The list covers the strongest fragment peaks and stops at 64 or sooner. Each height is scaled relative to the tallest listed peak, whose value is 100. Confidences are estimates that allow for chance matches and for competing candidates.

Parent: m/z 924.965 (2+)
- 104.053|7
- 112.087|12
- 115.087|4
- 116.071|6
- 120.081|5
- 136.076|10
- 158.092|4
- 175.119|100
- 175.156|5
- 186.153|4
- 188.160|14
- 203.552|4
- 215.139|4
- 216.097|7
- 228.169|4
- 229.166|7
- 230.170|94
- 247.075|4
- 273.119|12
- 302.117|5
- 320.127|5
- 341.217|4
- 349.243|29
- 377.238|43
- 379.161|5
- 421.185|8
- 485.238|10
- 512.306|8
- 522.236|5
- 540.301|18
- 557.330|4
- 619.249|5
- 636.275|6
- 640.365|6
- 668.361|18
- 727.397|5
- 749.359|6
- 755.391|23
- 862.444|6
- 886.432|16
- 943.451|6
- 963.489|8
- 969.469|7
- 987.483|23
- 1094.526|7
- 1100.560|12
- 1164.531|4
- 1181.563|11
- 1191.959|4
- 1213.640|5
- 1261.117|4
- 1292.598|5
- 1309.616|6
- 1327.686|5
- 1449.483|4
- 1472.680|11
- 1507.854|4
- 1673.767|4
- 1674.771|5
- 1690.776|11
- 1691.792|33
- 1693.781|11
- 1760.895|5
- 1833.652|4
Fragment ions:
- 175.12: y1
- 230.17: cleaved tag
- 377.24: b1
- 349.24: a1
- 755.39: b4
- 987.48: b6
- 540.30: b2
- 668.36: b3
- 886.43: b5
- 273.12: y2-NH3
- 1100.56: b7
- 112.09: immonium R-NH3
- 1181.56: y10
- 1472.68: y12
- 136.08: immonium Y
- 963.49: y8
- 421.19: y3
- 512.31: a2
- 1094.53: y9
- 104.05: immonium M
- 216.10: int(QS)
- 969.47: b6-H2O
- 636.28: y5
- 749.36: y6
- 640.37: a3
- 1309.62: y11
- 862.44: y7
- 522.24: y4
- 302.12: int(SMT-H2O)
- 1213.64: b8
- 379.16: int(YQS)
- 1327.69: b9
- 619.25: y5-NH3
- 727.40: a4
- 120.08: immonium F
- 320.13: int(SMT)
- 1292.60: y11-NH3
- 247.08: int(MD)
- 215.14: int(TL)
- 158.09: y1-NH3
- 1164.53: y10-NH3
- 341.22: int(LLN)
Proposed sequence: [TMT6plex]-FYQSMTLLNTMDR 99%
Modified residues: a TMT 6/10/11-plex tag on the N-terminus | Elemental formula: C78[13C]4H130N19[15N]O24S2 | Calculated mass: 1847.9113 Da | Matched intensity: 79% | Backbone bonds with an ion: 11 of 12 | Protein: 2-oxoisovalerate dehydrogenase subunit alpha (BCKDHA, G1U5X6) | Position in protein: 104-116 | Protein's organism: Oryctolagus cuniculus | Measured neutral mass: 1847.915 Da

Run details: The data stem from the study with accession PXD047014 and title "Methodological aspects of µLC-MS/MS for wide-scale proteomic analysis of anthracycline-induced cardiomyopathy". Sampled organism(s): Oryctolagus cuniculus. Recorded for this sample: strain: New Zealand White; material: left ventricular myocardium; tmt channels: daunorubicin-treated and saline control, 3 animals each. Digest: trypsin. Mass spectrometer: Q Exactive. Fragmentation method: HCD.